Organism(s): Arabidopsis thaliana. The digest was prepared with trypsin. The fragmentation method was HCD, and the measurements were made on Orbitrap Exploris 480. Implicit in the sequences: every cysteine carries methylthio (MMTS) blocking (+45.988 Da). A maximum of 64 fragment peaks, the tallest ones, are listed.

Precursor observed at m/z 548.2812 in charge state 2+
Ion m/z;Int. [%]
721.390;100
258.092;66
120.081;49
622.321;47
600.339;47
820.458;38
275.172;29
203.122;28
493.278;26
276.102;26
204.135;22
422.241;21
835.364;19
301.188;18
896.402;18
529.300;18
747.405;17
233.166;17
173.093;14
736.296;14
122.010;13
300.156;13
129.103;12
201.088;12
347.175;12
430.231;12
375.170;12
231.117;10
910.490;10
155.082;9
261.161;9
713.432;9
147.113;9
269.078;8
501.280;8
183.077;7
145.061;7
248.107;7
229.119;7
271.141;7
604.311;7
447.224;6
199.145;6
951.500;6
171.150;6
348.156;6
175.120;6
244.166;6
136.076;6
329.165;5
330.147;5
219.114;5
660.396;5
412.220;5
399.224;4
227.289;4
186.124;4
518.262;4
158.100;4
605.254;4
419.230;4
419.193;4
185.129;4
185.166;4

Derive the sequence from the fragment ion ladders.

The precursor ion at m/z 548.2812 carries charge 2+, so its neutral mass is 1094.548 Da.

y series, read from the C-terminus, beginning at water plus a proton (19.018):
y1 147.113: +128.095 = K
y2 204.135: +57.022 = G
y3 275.172: +71.037 = A
y4 422.241: +147.069 = F
y5 493.278: +71.037 = A
y6 622.321: +129.043 = E
y7 721.390: +99.069 = V
y8 820.458: +99.068 = V
y9 951.500: +131.042 = M
Mass difference, last y ion to MH+: 144.06 = possibly G + S

Start at 1.007 (a proton) and follow the b series from the N-terminus:
b2 145.061: +144.054 = possibly G + S
b3 276.102: +131.041 = M
b4 375.170: +99.068 = V

Partial sequence: [144.054]MVVEAFAGK.

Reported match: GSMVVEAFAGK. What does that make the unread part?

144.054 Da is GS, whose residues add up to 144.053.
Total: 1094.543 Da calculated, 1094.548 Da from the precursor.

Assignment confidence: high, 99%
Ion assignments: 721.390 (y7), 258.092 (b3-H2O), 120.081 (immonium F), 622.321 (y6), 820.458 (y8), 275.172 (y3), 203.122 (internal MV-CO), 493.278 (y5), 276.102 (b3), 204.135 (y2), 422.241 (y4), 173.093 (internal EA-CO), 300.156 (internal VEA), 129.103 (y1-H2O), 201.088 (internal EA), 347.175 (a4), 375.170 (b4), 231.117 (internal MV), 147.113 (y1), 183.077 (internal EA-H2O), 145.061 (b2), 248.107 (a3), 229.119 (internal VE), 604.311 (y6-H2O), 447.224 (internal VEAF), 199.145 (internal VV), 951.500 (y9), 171.150 (internal VV-CO), 348.156 (internal EAF), 330.147 (internal EAF-H2O), 219.114 (internal AF), 399.224 (internal VVEA), 186.124 (y2-H2O), 419.193 (internal EAFA)